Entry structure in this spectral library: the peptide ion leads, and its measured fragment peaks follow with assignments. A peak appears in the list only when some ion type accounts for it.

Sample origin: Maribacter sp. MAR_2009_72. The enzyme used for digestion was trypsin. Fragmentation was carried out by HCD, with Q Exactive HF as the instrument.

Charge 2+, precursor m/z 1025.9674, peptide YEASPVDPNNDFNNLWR
1289.602/100.0 <y10>
312.155/29.9 <internal PVD>
1404.629/25.8 <y11>
293.113/24.7 <b2>
1600.751/24.7 <y13>
800.878/16.7 <y13²⁺>
265.118/13.4 <a2>
849.438/12.6 <y6>
364.150/11.5 <b3>
169.134/9.3 <internal PV-CO>
361.198/8.3 <y2>
399.188/8.3 <internal SPVD>
175.119/7.8 <y1>
645.304/7.7 <y10²⁺>
451.182/7.6 <b4>
1272.580/6.4 <y10-NH3>
1078.507/6.3 <y8>
433.171/5.4 <b4-H2O>
702.373/5.0 <y5>
1192.551/4.6 <y9>
197.128/4.1 <internal PV>
1503.698/4.0 <y12>
702.817/3.9 <y11²⁺>
762.330/3.9 <b7>
792.366/3.9 <y13-NH3²⁺>
588.327/3.7 <y4>
474.283/3.7 <y3>
1387.601/3.5 <y11-NH3>
844.393/3.5 <y14²⁺>
744.321/3.1 <b7-H2O>
185.092/2.7 <internal SP>
P(correct): 99%

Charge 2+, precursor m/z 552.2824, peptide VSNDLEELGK
159.112/100.0 <a2>
1004.486/77.5 <y9>
187.107/67.0 <b2>
917.453/65.4 <y8>
575.301/53.6 <y5>
204.134/48.3 <y2>
317.218/39.8 <y3>
688.382/39.7 <y6>
129.102/37.6 <y1-H2O>
84.081/37.5 <imm K-NH3>
86.097/35.1 <imm L/I>
87.055/33.5 <imm N>
803.411/30.9 <y7>
317.108/22.8 <internal SND>
202.082/22.6 <internal SN>
446.260/22.5 <y4>
147.113/22.3 <y1>
230.077/15.2 <internal ND>
416.179/13.0 <b4>
372.176/11.1 <internal LEE>
P(correct): 99%

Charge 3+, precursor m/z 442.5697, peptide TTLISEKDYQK
130.086/100.0 <y1-NH3>
897.430/75.0 <y7>
175.107/62.8 <a2>
129.102/62.0 <y1-H2O>
203.103/35.7 <b2>
449.217/35.2 <y7²⁺>
147.113/31.5 <y1>
505.759/28.9 <y8²⁺>
136.076/23.2 <imm Y>
1010.513/19.4 <y8>
553.265/19.0 <y4>
562.303/15.9 <y9²⁺>
681.358/15.2 <y5>
438.233/14.6 <y3>
185.092/12.4 <b2-H2O>
258.145/12.2 <y2-NH3>
P(correct): 99%

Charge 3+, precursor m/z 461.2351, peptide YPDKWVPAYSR
593.303/100.0 <y5>
136.076/85.7 <imm Y>
207.113/68.4 <internal AY-CO>
297.155/46.9 <y5²⁺>
496.250/40.8 <y4>
425.213/24.1 <y3>
175.119/18.7 <y1>
341.181/13.2 <internal PDK>
527.260/13.2 <internal PDKW>
235.107/12.7 <internal AY>
159.091/11.5 <imm W>
169.097/11.0 <internal PA>
878.447/10.0 <y7>
690.317/10.0 <b5>
692.370/8.9 <y6>
245.125/8.5 <y2-NH3>
626.327/7.9 <internal PDKWV>
141.102/7.9 <internal PA-CO>
789.390/7.5 <b6>
P(correct): 99%